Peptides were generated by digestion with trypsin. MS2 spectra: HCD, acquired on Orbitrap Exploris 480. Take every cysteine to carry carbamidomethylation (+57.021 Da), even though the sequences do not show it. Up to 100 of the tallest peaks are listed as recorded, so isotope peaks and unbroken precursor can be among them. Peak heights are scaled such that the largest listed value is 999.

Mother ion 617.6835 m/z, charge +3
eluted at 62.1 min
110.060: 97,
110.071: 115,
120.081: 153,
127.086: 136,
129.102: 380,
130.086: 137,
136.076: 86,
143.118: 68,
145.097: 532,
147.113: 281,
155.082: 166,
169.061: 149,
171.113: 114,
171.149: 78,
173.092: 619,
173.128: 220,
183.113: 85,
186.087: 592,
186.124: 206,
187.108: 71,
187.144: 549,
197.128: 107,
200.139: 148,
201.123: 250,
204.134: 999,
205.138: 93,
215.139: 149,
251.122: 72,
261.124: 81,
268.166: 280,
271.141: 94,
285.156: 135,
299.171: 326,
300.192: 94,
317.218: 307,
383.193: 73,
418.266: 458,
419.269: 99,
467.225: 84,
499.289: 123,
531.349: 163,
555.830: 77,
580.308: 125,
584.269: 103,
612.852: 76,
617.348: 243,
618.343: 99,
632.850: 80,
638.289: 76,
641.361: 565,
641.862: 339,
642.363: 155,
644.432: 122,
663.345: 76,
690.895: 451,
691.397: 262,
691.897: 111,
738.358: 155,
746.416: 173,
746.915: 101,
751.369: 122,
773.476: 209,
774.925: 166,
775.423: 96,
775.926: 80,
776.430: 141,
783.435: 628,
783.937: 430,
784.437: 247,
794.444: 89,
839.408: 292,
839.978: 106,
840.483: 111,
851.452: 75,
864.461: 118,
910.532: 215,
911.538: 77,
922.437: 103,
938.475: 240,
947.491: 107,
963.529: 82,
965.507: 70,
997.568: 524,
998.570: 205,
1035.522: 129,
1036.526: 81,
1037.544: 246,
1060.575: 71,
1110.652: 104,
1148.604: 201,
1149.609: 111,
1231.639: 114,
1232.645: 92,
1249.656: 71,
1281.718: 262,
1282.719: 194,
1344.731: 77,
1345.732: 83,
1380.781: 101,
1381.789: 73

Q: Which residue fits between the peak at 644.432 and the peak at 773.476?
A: The gap amounts to 129.044; the matching residue is glutamate (E) at residue mass 129.043.

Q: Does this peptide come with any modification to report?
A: No reportable modification.

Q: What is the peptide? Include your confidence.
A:
#1 ATIGQVGNISHELITIGK (99%)

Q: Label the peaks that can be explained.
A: imm H at 110.071, y(1)-H2O at 129.102, y(1)-NH3 at 130.086, internal-IG-CO at 143.118, a(2) at 145.097, y(1) at 147.113, b(2)-H2O at 155.082, internal-IG at 171.113, b(2) at 173.092, internal-GQ at 186.087, y(2)-H2O at 186.124, y(2)-NH3 at 187.108, internal-TI-CO at 187.144, internal-TI-H2O at 197.128, y(4)-NH3^2+ at 201.123, y(2) at 204.134, y(2) iso1 at 205.138, internal-TI at 215.139, b(3)-H2O at 268.166, internal-VGN at 271.141, internal-GQV at 285.156, internal-IGQ at 299.171, y(3)-NH3 at 300.192, y(3) at 317.218, y(4) at 418.266, y(4) iso1 at 419.269, internal-ISHE at 467.225, y(9)^2+ at 499.289, y(5) at 531.349, y(10)^2+ at 555.830, y(11)^2+ at 612.852, y(12)-NH3^2+ at 632.850, y(12)^2+ at 641.361, y(12)^2+ iso1 at 641.862, y(12)^2+ iso2 at 642.363, y(6) at 644.432, y(13)^2+ at 690.895, y(13)^2+ iso1 at 691.397, y(13)^2+ iso2 at 691.897, y(14)-NH3^2+ at 746.416, y(14)-NH3^2+ iso1 at 746.915, y(7) at 773.476, y(15)-NH3^2+ at 774.925, y(15)-NH3^2+ iso1 at 775.423, y(15)-NH3^2+ iso2 at 775.926, y(15)-NH3^2+ iso3 at 776.430, y(15)^2+ at 783.435, y(15)^2+ iso1 at 783.937, y(15)^2+ iso2 at 784.437, y(16)^2+ at 839.978, y(16)^2+ iso1 at 840.483, y(8) at 910.532, y(8) iso1 at 911.538, y(9) at 997.568, y(9) iso1 at 998.570, y(10) at 1110.652, y(12) at 1281.718, y(12) iso1 at 1282.719, y(13) at 1380.781, y(13) iso1 at 1381.789

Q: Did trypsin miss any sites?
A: None present.

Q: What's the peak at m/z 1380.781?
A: The signal at m/z 1380.781 is annotated y(13): the last 13 residues (VGNISHELITIGK), charge 1+.

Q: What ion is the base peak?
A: The ion y(2) accounts for m/z 204.134: the last 2 residues (GK), charge 1+.